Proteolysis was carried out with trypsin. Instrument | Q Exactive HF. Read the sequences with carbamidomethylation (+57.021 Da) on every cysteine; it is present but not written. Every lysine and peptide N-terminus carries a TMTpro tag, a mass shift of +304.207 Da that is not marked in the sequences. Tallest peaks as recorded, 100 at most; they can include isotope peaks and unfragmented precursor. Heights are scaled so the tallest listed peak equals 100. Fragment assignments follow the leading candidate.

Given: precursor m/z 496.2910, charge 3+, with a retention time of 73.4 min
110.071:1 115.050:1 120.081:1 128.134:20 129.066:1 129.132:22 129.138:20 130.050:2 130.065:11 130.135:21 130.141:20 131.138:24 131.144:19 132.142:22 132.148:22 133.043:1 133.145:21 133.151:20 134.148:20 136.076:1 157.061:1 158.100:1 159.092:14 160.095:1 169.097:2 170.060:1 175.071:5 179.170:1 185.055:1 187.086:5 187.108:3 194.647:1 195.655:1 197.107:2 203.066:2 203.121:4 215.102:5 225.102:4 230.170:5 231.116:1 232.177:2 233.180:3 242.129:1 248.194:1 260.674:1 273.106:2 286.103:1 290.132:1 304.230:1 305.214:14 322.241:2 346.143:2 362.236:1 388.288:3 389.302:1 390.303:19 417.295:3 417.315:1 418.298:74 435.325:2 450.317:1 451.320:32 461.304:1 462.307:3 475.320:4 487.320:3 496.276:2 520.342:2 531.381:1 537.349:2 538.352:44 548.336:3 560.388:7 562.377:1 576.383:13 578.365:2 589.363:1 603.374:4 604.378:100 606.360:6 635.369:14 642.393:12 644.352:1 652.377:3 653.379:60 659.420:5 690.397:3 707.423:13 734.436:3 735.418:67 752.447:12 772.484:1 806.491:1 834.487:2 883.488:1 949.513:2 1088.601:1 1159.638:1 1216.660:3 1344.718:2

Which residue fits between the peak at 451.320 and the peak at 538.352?
For a gap of 87.032, the match is serine (S), with residue mass 87.032.

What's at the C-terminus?
It is lysine (K).

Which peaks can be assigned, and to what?
y1 451.320, y2 538.352, y3 653.379, y4 752.447, y5 883.488, b1 418.298, b2 604.378, b3 735.418, b4 834.487, b5 949.513, y2-H2O 520.342, y2-H2O 2+ 260.674, y3-H2O 635.369, y4-H2O 734.436, a1 390.303, a2 576.383, a3 707.423, a4 806.491, DS-CO internal 175.071, DS-H2O internal 185.055, VD-CO internal 187.108, DS internal 203.066, MV-CO internal 203.121, VD internal 215.102, MV internal 231.116, MVD internal 346.143, imm W 159.092, tag ion 305.214, reporter 128.134, reporter 129.132, reporter 129.138, reporter 130.135, reporter 130.141, reporter 131.138, reporter 131.144, reporter 132.142, reporter 132.148, reporter 133.145, reporter 133.151, reporter 134.148, imm W isotope 160.095

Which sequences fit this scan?
IWMVDSK
Confidence: 99%